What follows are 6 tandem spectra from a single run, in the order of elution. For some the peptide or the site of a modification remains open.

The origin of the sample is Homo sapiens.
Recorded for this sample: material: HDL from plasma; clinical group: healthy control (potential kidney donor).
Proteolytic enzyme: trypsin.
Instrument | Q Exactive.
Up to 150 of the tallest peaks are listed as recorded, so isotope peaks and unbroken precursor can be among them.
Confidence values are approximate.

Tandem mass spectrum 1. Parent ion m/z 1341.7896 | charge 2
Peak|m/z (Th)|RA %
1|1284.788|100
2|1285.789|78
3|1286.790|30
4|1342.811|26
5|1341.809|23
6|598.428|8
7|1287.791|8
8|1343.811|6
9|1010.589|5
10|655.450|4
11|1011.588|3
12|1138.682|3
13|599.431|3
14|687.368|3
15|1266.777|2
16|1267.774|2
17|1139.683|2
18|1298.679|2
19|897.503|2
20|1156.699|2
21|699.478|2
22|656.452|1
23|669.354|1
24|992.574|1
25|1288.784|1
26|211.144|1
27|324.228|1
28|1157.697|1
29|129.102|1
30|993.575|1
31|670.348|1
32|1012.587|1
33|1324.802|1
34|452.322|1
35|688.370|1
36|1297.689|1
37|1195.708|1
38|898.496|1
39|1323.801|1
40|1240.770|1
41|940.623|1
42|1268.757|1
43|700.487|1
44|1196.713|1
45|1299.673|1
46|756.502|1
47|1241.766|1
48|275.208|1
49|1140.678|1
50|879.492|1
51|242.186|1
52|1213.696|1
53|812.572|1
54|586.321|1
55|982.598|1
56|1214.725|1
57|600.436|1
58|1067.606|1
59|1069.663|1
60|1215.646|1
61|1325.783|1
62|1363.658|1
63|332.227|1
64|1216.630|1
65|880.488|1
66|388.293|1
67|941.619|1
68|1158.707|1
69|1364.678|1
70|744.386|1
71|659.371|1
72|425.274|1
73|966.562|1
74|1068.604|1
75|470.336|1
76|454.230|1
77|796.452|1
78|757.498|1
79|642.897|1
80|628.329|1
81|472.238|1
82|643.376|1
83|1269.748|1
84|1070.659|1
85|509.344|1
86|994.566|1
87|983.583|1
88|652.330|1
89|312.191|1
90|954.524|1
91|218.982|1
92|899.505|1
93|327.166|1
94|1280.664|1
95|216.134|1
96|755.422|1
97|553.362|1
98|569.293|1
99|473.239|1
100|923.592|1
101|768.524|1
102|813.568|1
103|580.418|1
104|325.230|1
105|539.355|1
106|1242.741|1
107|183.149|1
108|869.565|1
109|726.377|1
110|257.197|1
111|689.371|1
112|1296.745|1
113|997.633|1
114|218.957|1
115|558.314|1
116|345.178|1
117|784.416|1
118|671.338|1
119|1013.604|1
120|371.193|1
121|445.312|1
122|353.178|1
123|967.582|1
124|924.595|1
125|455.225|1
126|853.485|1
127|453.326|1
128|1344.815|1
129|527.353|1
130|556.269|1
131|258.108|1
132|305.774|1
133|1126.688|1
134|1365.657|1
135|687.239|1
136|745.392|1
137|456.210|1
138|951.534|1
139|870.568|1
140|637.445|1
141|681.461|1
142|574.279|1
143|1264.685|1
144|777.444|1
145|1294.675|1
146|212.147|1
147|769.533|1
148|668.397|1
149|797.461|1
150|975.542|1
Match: no confident match

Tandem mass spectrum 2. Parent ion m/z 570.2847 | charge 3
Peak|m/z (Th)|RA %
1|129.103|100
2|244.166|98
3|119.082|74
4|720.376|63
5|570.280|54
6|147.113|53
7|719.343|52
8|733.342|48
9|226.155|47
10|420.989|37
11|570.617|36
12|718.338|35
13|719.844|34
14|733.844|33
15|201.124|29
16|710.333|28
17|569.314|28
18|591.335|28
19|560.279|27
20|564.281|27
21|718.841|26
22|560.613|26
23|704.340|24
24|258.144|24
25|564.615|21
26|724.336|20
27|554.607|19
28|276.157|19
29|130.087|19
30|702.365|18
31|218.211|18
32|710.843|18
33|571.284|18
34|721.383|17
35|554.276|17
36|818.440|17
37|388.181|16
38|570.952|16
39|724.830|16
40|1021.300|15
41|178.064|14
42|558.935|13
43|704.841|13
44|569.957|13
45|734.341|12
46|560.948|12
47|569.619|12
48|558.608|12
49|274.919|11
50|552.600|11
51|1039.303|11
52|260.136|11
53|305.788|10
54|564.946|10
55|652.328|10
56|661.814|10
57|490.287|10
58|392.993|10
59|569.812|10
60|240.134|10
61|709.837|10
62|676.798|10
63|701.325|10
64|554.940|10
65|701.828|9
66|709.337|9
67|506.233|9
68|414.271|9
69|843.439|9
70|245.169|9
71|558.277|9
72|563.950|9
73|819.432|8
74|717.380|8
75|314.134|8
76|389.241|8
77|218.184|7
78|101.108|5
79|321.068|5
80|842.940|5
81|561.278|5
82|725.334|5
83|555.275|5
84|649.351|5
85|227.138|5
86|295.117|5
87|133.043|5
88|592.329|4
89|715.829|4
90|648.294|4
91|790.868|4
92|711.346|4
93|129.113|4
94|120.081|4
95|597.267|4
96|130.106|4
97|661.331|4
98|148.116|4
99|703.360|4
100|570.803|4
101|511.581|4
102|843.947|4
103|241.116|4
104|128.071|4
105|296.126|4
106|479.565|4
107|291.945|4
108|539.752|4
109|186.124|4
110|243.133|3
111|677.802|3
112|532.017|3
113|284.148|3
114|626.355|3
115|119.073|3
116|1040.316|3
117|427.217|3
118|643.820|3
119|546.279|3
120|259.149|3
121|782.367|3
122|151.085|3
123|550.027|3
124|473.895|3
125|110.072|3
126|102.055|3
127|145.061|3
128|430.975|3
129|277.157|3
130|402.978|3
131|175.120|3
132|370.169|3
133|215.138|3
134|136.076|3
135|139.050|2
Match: SGKDPDRFRPDGLPK with an aluminium ion in place of three protons (+23.958 Da) (unlocalised)
Estimated probability: 0.90
Protein match: Serum amyloid A-4 protein (SAA4, P35542)
Peak labels:
m/z 147.113: y1+
m/z 244.166: y2+
m/z 414.271: y4+
m/z 626.355: y6+
m/z 661.331: y11++
m/z 479.565: y12+++
m/z 145.061: b2+
m/z 388.181: b4+
m/z 648.294: b11++
m/z 676.798: b12++
m/z 733.342: b13++
m/z 129.103: y1-H2O+
m/z 130.087: y1-NH3+
m/z 226.155: y2-H2O+
m/z 227.138: y2-NH3+
m/z 652.328: y11-H2O++
m/z 709.837: y12-H2O++
m/z 710.333: y12-NH3++
m/z 370.169: b4-H2O+
m/z 724.336: b13-H2O++
m/z 564.281: p-H2O+++
m/z 570.280: p+++
m/z 101.108: imm. K
m/z 120.081: imm. F
m/z 129.113: imm. R
m/z 130.106: y1-H2O+ iso1
m/z 148.116: y1+ iso1
m/z 245.169: y2+ iso1
m/z 564.615: p-H2O+++ iso1
m/z 564.946: p-H2O+++ iso2
m/z 570.617: p+++ iso1
m/z 570.952: p+++ iso2
m/z 571.284: p+++ iso3
m/z 733.844: b13++ iso1
m/z 734.341: b13++ iso2

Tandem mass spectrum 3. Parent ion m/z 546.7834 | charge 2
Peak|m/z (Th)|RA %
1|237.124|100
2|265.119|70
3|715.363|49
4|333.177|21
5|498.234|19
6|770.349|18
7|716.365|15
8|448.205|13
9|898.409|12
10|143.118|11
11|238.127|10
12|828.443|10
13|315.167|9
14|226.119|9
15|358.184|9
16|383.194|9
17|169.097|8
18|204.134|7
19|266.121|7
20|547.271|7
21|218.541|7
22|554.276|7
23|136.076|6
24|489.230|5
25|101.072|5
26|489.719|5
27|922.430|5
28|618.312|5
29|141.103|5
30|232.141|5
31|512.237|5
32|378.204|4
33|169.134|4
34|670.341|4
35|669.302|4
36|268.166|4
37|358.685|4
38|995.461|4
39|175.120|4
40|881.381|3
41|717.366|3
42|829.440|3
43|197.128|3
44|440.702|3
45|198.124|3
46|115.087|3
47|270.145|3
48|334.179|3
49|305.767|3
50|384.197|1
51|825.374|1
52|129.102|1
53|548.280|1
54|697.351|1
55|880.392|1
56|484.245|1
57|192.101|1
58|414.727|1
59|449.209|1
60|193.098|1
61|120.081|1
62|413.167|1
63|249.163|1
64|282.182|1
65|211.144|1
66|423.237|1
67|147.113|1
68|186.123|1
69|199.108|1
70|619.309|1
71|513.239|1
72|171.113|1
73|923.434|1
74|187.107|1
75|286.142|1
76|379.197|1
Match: TYLPAVDE[Carbamidomethyl]K
Estimated probability: 0.55
Not ruled out: TYLPAVDEK[Carbamidomethyl], probability 0.20; another sequence or form, probability 0.25
These differ only in where the modification sits.
Peak labels, taking the likeliest candidate:
m/z 147.113: y1+
m/z 333.177: y2+
m/z 448.205: y3+
m/z 618.312: y5+
m/z 715.363: y6+
m/z 358.184: y6++
m/z 828.443: y7+
m/z 414.727: y7++
m/z 265.119: b2+
m/z 378.204: b3+
m/z 129.102: y1-H2O+
m/z 315.167: y2-H2O+
m/z 697.351: y6-H2O+
m/z 237.124: a2+
m/z 141.103: internal-PA-CO
m/z 143.118: internal-AV-CO
m/z 169.097: internal-PA
m/z 171.113: internal-AV
m/z 211.144: internal-LP
m/z 268.166: internal-PAV
m/z 282.182: internal-LPA
m/z 286.142: internal-AVD
m/z 383.194: internal-PAVD
m/z 136.076: imm. Y
m/z 238.127: a2+ iso1
m/z 266.121: b2+ iso1
m/z 334.179: y2+ iso1
m/z 358.685: y6++ iso1
m/z 384.197: internal-PAVD iso1
m/z 449.209: y3+ iso1
m/z 619.309: y5+ iso1
m/z 716.365: y6+ iso1
m/z 717.366: y6+ iso2
m/z 829.440: y7+ iso1

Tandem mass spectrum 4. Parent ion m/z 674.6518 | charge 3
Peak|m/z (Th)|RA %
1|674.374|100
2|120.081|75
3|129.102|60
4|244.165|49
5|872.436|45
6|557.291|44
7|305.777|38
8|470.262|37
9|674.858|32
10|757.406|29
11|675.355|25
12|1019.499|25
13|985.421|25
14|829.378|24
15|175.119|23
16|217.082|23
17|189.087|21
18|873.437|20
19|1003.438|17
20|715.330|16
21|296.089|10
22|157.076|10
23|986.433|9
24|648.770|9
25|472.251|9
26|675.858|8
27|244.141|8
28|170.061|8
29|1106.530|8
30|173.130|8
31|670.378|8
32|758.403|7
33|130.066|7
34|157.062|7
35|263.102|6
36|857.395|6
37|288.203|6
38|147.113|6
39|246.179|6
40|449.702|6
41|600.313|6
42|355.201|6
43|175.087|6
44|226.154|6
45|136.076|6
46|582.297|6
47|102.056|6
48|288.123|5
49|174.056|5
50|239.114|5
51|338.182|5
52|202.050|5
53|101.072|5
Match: SRIDQDNSSFDSLSPEPK
Estimated probability: 0.99
Modifications: none
Error: -0.1 ppm
Intensity explained: 59%
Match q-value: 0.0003
Protein match: Angiopoietin-related protein 3 (ANGPTL3, Q9Y5C1)
Peak labels:
m/z 147.113: y1+
m/z 244.165: y2+
m/z 470.262: y4+
m/z 557.291: y5+
m/z 670.378: y6+
m/z 757.406: y7+
m/z 872.436: y8+
m/z 1019.499: y9+
m/z 1106.530: y10+
m/z 244.141: b2+
m/z 472.251: b4+
m/z 600.313: b5+
m/z 715.330: b6+
m/z 829.378: b7+
m/z 1003.438: b9+
m/z 129.102: y1-H2O+
m/z 226.154: y2-H2O+
m/z 355.201: y3-H2O+
m/z 582.297: b5-H2O+
m/z 449.702: b8-H2O++
m/z 985.421: b9-H2O+
m/z 263.102: internal-FD
m/z 101.072: imm. Q
m/z 102.056: imm. E
m/z 120.081: imm. F
m/z 758.403: y7+ iso1
m/z 873.437: y8+ iso1

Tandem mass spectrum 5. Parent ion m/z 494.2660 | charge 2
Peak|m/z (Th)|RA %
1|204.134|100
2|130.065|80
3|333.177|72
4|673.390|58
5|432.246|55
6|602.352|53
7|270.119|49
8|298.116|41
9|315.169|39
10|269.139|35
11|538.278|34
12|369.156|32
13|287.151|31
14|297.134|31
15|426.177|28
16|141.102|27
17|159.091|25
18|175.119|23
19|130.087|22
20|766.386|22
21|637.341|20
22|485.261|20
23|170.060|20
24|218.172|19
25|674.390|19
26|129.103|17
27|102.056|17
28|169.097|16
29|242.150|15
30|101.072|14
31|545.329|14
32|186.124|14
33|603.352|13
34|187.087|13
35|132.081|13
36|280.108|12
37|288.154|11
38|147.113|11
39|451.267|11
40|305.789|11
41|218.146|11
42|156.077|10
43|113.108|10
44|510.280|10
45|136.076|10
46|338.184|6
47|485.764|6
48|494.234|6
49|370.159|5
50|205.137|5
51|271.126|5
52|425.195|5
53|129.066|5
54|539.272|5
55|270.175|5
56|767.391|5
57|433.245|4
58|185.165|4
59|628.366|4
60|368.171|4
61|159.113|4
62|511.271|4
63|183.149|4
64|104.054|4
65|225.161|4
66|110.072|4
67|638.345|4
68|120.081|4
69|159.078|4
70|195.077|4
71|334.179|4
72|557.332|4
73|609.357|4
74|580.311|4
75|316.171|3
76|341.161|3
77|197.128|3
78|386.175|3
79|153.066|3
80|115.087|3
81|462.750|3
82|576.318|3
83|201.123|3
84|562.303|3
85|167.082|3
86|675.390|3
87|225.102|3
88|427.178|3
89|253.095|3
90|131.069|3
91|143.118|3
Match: QWAGLVE[Carbamidomethyl]K
Estimated probability: 0.65
Not ruled out: QWAGLVEK[Carbamidomethyl], probability 0.05; another sequence or form, probability 0.30
These differ only in where the modification sits.
Peak labels, taking the likeliest candidate:
m/z 147.113: y1+
m/z 333.177: y2+
m/z 432.246: y3+
m/z 545.329: y4+
m/z 602.352: y5+
m/z 673.390: y6+
m/z 129.103: y1-H2O+
m/z 130.087: y1-NH3+
m/z 315.169: y2-H2O+
m/z 297.134: b2-H2O+
m/z 298.116: b2-NH3+
m/z 368.171: b3-H2O+
m/z 369.156: b3-NH3+
m/z 425.195: b4-H2O+
m/z 426.177: b4-NH3+
m/z 538.278: b5-H2O+
m/z 637.341: b6-H2O+
m/z 101.072: a1+
m/z 287.151: a2+
m/z 485.261: p-H2O++
m/z 129.066: internal-AG
m/z 242.150: internal-AGL
m/z 159.091: imm. W
m/z 288.154: a2+ iso1
m/z 316.171: y2-H2O+ iso1
m/z 334.179: y2+ iso1
m/z 370.159: b3-NH3+ iso1
m/z 427.178: b4-NH3+ iso1
m/z 433.245: y3+ iso1
m/z 485.764: p-H2O++ iso1
m/z 603.352: y5+ iso1
m/z 638.345: b6-H2O+ iso1
m/z 674.390: y6+ iso1
m/z 675.390: y6+ iso2

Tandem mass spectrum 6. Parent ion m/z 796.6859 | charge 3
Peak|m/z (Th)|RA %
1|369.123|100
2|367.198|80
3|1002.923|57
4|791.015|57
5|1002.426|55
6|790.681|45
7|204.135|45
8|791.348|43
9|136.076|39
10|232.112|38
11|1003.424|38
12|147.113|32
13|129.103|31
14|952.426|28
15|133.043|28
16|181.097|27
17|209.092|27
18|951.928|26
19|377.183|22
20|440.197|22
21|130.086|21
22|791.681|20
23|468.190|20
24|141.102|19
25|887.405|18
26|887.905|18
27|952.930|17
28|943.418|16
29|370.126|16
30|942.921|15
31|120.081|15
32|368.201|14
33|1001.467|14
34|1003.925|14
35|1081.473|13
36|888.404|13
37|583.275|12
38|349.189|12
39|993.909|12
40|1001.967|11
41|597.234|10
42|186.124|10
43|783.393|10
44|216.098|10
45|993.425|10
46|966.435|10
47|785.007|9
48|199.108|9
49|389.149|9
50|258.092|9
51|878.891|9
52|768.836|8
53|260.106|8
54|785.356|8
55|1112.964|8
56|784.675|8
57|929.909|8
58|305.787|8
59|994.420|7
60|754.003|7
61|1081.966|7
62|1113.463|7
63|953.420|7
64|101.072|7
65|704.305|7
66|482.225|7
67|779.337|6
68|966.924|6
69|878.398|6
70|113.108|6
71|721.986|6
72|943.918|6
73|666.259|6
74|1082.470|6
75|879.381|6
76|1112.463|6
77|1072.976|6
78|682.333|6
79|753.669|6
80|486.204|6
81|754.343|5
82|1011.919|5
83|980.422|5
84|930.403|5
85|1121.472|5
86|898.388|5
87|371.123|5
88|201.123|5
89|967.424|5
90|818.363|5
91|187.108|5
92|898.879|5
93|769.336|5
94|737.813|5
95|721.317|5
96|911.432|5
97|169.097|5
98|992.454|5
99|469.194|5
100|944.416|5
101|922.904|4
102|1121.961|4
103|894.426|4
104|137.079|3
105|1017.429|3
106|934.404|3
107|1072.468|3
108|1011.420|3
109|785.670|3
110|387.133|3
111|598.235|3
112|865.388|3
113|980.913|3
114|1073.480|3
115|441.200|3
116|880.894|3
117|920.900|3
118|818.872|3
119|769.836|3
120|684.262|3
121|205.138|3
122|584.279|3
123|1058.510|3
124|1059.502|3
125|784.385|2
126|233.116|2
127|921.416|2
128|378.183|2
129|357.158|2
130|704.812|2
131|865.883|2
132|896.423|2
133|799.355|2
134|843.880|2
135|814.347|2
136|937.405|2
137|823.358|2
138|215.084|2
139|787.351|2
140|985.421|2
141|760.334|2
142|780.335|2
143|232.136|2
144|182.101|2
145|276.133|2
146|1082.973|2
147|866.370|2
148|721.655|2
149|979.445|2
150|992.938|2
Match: unassigned